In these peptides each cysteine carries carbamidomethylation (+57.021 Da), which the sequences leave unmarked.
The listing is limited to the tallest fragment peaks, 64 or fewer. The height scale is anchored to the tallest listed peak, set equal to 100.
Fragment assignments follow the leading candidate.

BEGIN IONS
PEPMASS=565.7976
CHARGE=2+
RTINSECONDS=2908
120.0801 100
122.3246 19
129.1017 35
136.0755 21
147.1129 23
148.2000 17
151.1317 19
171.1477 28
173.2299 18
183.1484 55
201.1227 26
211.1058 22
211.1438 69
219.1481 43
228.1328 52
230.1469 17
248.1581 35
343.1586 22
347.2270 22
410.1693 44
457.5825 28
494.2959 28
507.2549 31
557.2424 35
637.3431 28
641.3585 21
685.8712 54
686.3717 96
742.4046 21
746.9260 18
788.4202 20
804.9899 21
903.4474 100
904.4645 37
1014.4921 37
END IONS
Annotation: 147.1129 (y(1) +K), 248.1581 (y(2) +T), 347.2270 (y(3) +V), 494.2959 (y(4) +F), 641.3585 (y(5) +F), 788.4202 (y(6) +F), 903.4474 (y(7) +D), 228.1328 (b(2) +VQ), 343.1586 (b(3) +D), 129.1017 (y(1)-18), 230.1469 (y(2)-18), 1014.4921 (y(8)-17), 507.2549 (y(8)-18^2), 211.1058 (b(2)-17), 201.1227 (int(VT)), 410.1693 (int(DFF)), 120.0801 (immonium F)
Possible identities:
#1 VQDFFFVTK - 0.99
Modified residues: none; Molecular formula: C56H79N11O14; Precursor error: -0.1 ppm; Share of listed intensity explained: 50%; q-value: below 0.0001

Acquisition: Sample origin: Caenorhabditis elegans. Recorded for this sample: material: embryos; treatment: heat stress (26 °C); extract: GFP-Trap immunoprecipitation. The protein sample was treated with trypsin for digestion. Peptides were fragmented with HCD and the spectra were recorded on Orbitrap Exploris 480.